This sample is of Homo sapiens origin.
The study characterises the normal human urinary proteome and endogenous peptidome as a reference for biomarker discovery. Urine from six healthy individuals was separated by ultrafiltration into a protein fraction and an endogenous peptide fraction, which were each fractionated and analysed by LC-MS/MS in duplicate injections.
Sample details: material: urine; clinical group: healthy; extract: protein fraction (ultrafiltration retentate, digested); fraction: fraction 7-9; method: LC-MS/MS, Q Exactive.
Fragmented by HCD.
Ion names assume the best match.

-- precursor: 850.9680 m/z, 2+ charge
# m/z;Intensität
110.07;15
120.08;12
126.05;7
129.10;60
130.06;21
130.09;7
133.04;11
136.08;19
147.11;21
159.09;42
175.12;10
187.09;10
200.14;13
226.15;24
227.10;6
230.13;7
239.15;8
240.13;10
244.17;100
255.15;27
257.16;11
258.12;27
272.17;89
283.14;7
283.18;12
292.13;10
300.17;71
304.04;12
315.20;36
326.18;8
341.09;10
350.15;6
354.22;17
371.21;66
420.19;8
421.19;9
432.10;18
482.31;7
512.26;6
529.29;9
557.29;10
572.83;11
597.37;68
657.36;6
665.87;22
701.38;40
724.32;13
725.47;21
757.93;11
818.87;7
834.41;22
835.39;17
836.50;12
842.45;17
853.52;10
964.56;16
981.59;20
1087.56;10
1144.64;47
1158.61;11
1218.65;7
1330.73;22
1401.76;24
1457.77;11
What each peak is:
mz,ion
147.11,y1 +K
244.17,y2 +P
315.20,y3 +A
597.37,y6 +PGK
725.47,y7 +K
853.52,y8 +Q
981.59,y9 +Q
1144.64,y10 +Y
572.83,y10++
1330.73,y11 +W
665.87,y11++
1401.76,y12 +A
701.38,y12++
757.93,y13++ +L
300.17,b2 +WL
371.21,b3 +A
557.29,b4 +W
1457.77,b12
129.10,y1-H2O
130.09,y1-NH3
226.15,y2-H2O
836.50,y8-NH3
964.56,y9-NH3
657.36,y11-NH3++
272.17,a2
529.29,a4
842.45,precursor-NH3++
230.13,int AW-CO
257.16,int QK
258.12,int AW
283.18,int KPG
292.13,int YQ
350.15,int WY
354.22,int QKP
420.19,int YQQ
421.19,int AWY
136.08,Y immonium
159.09,W immonium
Likeliest peptide: WLAWYQQKPGKAPK, 0.99
Modified residues: none | Calculated monoisotopic mass: 1699.9198 Da | Mass error: +0.9 ppm | Bonds covered: 11 of 13 | Measured neutral mass: 1699.921 Da | Residues the ladder does not order: P9-K11